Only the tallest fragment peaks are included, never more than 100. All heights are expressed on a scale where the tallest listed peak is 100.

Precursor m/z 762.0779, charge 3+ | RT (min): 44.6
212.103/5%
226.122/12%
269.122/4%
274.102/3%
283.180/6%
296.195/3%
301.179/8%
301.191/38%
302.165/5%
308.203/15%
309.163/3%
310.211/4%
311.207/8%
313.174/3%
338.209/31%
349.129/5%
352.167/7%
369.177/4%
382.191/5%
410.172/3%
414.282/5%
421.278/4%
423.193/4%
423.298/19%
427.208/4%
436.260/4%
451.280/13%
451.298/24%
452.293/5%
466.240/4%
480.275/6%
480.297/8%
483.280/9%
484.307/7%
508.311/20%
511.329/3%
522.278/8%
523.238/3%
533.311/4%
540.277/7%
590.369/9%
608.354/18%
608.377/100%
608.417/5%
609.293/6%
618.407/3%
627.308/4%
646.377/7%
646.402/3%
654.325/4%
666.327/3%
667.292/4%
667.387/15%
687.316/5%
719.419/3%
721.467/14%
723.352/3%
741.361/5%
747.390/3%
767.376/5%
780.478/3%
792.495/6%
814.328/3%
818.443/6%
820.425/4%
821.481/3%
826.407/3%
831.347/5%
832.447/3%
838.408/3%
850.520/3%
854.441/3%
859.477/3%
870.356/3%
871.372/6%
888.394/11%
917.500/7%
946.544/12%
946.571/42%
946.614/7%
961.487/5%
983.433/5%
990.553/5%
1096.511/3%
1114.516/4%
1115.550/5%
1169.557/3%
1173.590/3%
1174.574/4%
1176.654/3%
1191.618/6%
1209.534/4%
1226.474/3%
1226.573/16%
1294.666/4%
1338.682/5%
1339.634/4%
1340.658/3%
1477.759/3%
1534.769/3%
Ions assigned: y3 +PGK = 301.191 | y5 +PL = 511.329 | y6 +P = 608.377 | y7 +L = 721.467 | y8 +A = 792.495 | y10 +PG = 946.571 | y14 = 1294.666 | b3 +[Gln->pyro-Glu]-QIL = 338.209 | b4 +L = 451.298 | b5 +G = 508.311 | b7 +PN = 719.419 | b10 +TGL = 990.553 | b13 +SGG = 1191.618 | b14 +M[Oxidation] = 1338.682 | b9-H2O = 859.477 | a3 = 310.211 | a4 = 423.298 | int(PGALP) = 436.260 | int(PGALPP) = 533.311
Peptide candidates: {"[Gln->pyro-Glu]-QILLGPNTGLSGGM[Oxidation]PGALPPLPGK": "very high"}
Modified residues: cyclisation to pyroglutamate on the N-terminus and oxidation on M14
Chemical formula: C103H170N26O30S
Calculated monoisotopic mass: 2283.2297 Da
Precursor mass error: -7.8 ppm
Cleavages seen: 12 of 23
Source protein: Mitochondrial import receptor subunit TOM22 homolog (Tomm22, Q9CPQ3)
Residues: 118-141
Precursor neutral mass: 2283.212 Da
Order not shown by the fragments: Q1-L3, P6-N7, T8-L10, S11-G13, P15-G16, P20-L21, P22-K24

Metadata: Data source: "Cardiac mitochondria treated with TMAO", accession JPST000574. Species of origin: Mus musculus. Conditions of this sample: run type: fraction series; material: cardiac mitochondria; extract: SDS-PAGE in-gel tryptic digest. Cleaved with trypsin. Instrument = TripleTOF 5600.